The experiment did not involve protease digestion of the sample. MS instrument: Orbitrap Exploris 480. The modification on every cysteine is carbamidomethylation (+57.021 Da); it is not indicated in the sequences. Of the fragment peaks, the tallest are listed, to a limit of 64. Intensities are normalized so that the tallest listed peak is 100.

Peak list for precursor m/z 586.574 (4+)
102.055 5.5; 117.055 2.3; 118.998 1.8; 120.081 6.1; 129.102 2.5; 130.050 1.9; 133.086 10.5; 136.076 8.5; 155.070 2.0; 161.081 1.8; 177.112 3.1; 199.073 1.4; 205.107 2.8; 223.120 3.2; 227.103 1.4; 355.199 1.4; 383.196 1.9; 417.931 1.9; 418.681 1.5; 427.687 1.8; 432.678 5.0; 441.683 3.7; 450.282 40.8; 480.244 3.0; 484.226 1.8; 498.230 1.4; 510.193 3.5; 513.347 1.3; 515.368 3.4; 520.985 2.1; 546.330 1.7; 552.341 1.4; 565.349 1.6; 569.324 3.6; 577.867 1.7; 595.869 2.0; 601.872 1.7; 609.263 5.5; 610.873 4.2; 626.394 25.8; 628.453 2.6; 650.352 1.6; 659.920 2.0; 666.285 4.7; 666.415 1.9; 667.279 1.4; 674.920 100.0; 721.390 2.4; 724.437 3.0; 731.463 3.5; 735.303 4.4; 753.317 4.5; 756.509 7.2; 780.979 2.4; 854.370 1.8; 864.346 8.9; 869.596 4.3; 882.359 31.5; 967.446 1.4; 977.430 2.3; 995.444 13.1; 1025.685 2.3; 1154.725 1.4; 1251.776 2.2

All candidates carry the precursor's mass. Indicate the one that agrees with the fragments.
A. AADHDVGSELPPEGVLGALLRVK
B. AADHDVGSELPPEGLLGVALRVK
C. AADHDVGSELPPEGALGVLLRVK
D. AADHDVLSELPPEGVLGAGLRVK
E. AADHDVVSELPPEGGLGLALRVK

The peptide is AADHDVGSELPPEGVLGALLRVK (A). Matched ions (b and y): 22 for A, 19 for B, 20 for C, 3 for D and 5 for E.

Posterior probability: 99%
Ion assignments: 515.37 is y(4)+ | 628.45 is y(5)+ | 756.51 is y(7)+ | 869.60 is y(8)+ | 1025.69 is y(10)+ | 513.35 is y(10)++ | 1154.73 is y(11)+ | 577.87 is y(11)++ | 1251.78 is y(12)+ | 626.39 is y(12)++ | 417.93 is y(12)+++ | 674.92 is y(13)++ | 450.28 is y(13)+++ | 731.46 is y(14)++ | 510.19 is b(5)+ | 609.26 is b(6)+ | 666.29 is b(7)+ | 753.32 is b(8)+ | 882.36 is b(9)+ | 441.68 is b(9)++ | 995.44 is b(10)+ | 498.23 is b(10)++ | 129.10 is y(1)-H2O+ | 735.30 is b(8)-H2O+ | 864.35 is b(9)-H2O+ | 432.68 is b(9)-H2O++ | 977.43 is b(10)-H2O+ | 854.37 is a(9)+ | 967.45 is a(10)+ | 227.10 is int(PE) | 383.20 is int(PEGV) | 480.24 is int(PPEGV) | 102.06 is E immonium